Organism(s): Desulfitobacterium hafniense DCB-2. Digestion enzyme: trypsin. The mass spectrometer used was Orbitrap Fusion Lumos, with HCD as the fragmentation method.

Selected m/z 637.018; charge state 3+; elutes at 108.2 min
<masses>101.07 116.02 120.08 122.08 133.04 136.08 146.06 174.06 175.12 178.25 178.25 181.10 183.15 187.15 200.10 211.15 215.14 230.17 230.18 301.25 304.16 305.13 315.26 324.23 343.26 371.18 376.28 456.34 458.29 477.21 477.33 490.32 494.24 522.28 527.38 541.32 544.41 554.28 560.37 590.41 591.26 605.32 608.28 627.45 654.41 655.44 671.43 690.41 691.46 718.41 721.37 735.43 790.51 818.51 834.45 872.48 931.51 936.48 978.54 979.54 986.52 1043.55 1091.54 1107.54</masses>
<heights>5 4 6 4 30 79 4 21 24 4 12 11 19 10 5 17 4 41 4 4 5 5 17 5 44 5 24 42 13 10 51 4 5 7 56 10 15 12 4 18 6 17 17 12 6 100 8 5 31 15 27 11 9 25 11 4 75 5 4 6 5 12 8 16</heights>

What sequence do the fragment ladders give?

The uncharged mass of the precursor at m/z 637.018 (3+) is 1908.032 Da.

We read the y series from the C-terminus, starting from water plus a proton (19.018):
y1 175.12: +156.10 = R
y2 304.16: +129.04 = E
y3 494.24: +190.08 = W(+3.99)
y4 608.28: +114.04 = N
y5 721.37: +113.09 = L/I
y6 834.45: +113.08 = L/I
y7 931.51: +97.06 = P
y8 1091.54: +160.03 = C(+57.02)
Remaining mass between the last y ion and MH+: 817.50 = a stretch of undetermined residues

With a proton (1.007) as the starting point, the b ladder from the N-terminus reads:
b1 343.26: +342.25 = L/I with the terminal +229.16
b2 456.34: +113.08 = L/I
b3 527.38: +71.04 = A
b4 655.44: +128.06 = Q
b5 818.51: +163.07 = Y
b6 978.54: +160.03 = C(+57.02)

The assignment is (tmt)-IIAQYC(cam)PLINW(kyn)ER, and calculation gives its mass as 1908.013 Da. Caveat: nothing in these steps tells L from I.

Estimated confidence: 0.90
Peaks accounted for: 175.12 [y1], 304.16 [y2], 494.24 [y3], 608.28 [y4], 721.37 [y5], 834.45 [y6], 931.51 [y7], 1091.54 [y8], 343.26 [b1], 456.34 [b2], 527.38 [b3], 655.44 [b4], 818.51 [b5], 978.54 [b6], 477.21 [y3-NH3], 591.26 [y4-NH3], 315.26 [a1], 627.45 [a4], 790.51 [a5], 183.15 [int PL-CO], 200.10 [int AQ], 211.15 [int PL], 305.13 [int NW(kyn)], 324.23 [int PLI], 371.18 [int C(cam)PL], 101.07 [immonium Q], 133.04 [immonium C(cam)], 136.08 [immonium Y], 230.17 [whole tag]